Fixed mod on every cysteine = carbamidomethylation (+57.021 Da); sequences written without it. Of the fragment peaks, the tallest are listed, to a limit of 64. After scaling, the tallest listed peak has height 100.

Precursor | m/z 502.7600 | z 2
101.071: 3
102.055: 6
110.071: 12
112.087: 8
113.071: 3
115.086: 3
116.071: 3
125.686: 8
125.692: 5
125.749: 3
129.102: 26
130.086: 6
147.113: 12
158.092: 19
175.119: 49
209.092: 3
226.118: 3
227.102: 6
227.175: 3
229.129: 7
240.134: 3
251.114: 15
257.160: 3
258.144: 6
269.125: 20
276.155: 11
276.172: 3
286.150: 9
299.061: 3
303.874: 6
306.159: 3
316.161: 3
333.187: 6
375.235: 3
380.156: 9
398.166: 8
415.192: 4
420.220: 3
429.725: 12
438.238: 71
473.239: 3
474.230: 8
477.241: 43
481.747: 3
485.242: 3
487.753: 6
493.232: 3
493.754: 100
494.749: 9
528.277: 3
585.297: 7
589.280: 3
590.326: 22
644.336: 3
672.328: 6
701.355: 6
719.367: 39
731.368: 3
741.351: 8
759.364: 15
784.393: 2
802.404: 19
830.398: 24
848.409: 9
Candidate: ERELGSSAR (prob. 99%)
PTMs: none | Molecular formula: C39H69N15O16 | Calculated monoisotopic mass: 1003.5047 Da | Mass error: +0.8 ppm | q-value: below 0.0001 | Protein: DDB1- and CUL4-associated factor 8 (DCAF8, Q5TAQ9) | Position in protein: 160-168 | Taxon: Homo sapiens | Measured neutral mass: 1003.505 Da
Identified fragments:
m/z 493.754: prec-18^2
m/z 438.238: y(8)^2
m/z 175.119: y(1)
m/z 477.241: y(5)
m/z 719.367: y(7)
m/z 830.398: b(8)
m/z 590.326: y(6)
m/z 269.125: b(2)-17
m/z 802.404: a(8)
m/z 158.092: y(1)-17
m/z 759.364: b(7)
m/z 429.725: y(8)-17^2
m/z 286.150: b(2)
m/z 112.087: immonium R-17
m/z 398.166: b(3)-17
m/z 741.351: b(7)-18
m/z 585.297: b(5)
m/z 229.129: y(2)-17
m/z 701.355: y(7)-18
m/z 258.144: internal-LGS
m/z 333.187: y(3)
m/z 672.328: b(6)
m/z 102.055: a(1)
m/z 415.192: b(3)
m/z 316.161: y(3)-17
m/z 420.220: y(4)
m/z 644.336: a(6)
m/z 528.277: b(4)
m/z 731.368: a(7)
m/z 240.134: internal-LGS-18

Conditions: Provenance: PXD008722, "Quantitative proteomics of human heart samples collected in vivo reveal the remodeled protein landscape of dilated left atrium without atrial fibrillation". The sample is from Homo sapiens. Sample details: material: right atrium biopsy; clinical group: mitral valve regurgitation; fraction: 5. Protein cleavage by trypsin. Fragment spectra were generated by HCD and measured on Q Exactive.